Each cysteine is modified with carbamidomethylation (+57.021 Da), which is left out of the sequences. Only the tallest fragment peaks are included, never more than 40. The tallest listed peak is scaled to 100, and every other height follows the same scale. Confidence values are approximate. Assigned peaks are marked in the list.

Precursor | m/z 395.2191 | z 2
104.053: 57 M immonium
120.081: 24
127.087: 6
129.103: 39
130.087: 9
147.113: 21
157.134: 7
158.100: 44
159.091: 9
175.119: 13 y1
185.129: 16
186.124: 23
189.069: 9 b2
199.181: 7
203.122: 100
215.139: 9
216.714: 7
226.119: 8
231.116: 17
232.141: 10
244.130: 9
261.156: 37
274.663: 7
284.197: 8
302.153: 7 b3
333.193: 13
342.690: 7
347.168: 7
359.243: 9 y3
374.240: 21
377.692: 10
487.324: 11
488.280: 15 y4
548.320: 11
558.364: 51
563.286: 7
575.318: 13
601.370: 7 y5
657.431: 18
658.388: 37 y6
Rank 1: MGLEIAR
Conf.: 99%
Elemental formula: C33H60N10O10S | Calculated monoisotopic mass: 788.4215 Da | Explained intensity: 21% | Backbone bonds with an ion: 5 of 6 | Protein: Serine/threonine-protein kinase LMTK3 (LMTK3, Q96Q04) | Location: 246-252 | Protein's organism: Homo sapiens | Precursor neutral mass: 788.424 Da | Order not shown by the fragments: I5-A6
Further peaks fit a co-eluting peptide: MVALLNK, charge 2, m/z 394.74; its peaks: 147.113 = y1 | 231.116 = b2 | 261.156 = y2 | 374.240 = y3 | 487.324 = y4 | 558.364 = y5 | 657.431 = y6

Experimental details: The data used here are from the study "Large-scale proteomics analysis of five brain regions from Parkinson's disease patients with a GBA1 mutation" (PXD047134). Sample from Homo sapiens. The sample: material: brain tissue; clinical group: idiopathic Parkinson's disease. Peptides were produced with trypsin as the protease. Setup: Q Exactive HF, HCD.